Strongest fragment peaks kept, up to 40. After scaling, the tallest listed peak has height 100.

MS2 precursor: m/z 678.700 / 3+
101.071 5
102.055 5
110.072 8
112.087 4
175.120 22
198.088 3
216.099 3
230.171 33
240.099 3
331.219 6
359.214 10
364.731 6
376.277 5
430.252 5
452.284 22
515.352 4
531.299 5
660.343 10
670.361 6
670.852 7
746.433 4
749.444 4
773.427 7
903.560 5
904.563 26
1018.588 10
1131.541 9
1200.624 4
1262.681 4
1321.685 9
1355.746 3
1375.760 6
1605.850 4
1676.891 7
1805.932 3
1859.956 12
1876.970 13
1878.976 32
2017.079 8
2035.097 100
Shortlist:
1. [TMT6plex]-EATELNEDGSQVK[TMT6plex]R 0.99
Mods: a TMT 6/10/11-plex tag on the N-terminus and a TMT 6/10/11-plex tag on K13; Formula: C79[13C]8H146N22[15N]2O31; Calculated mass: 2033.0795 Da; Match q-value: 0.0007; Organism: Homo sapiens; Observed mass: 2033.078 Da
Marked peaks:
ion	m/z
y1	175.120
y6	903.560
y6++	452.284
y7	1018.588
b1	359.214
b2	430.252
b3	531.299
b4	660.343
b5	773.427
b8	1131.541
y2-NH3	515.352
a1	331.219
imm Q	101.071
imm E	102.055
imm R-NH3	112.087
tag ion	230.171

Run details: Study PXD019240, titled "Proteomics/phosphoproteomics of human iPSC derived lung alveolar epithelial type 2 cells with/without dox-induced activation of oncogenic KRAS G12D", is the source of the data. The sample was obtained from Homo sapiens. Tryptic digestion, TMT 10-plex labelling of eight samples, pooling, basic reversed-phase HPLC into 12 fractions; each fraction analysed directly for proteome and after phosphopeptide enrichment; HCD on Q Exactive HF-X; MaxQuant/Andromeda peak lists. Protease for the digest: trypsin. MS used: Q Exactive HF-X. Where isotope peaks gave a fragment's charge, it was converted to its singly charged m/z.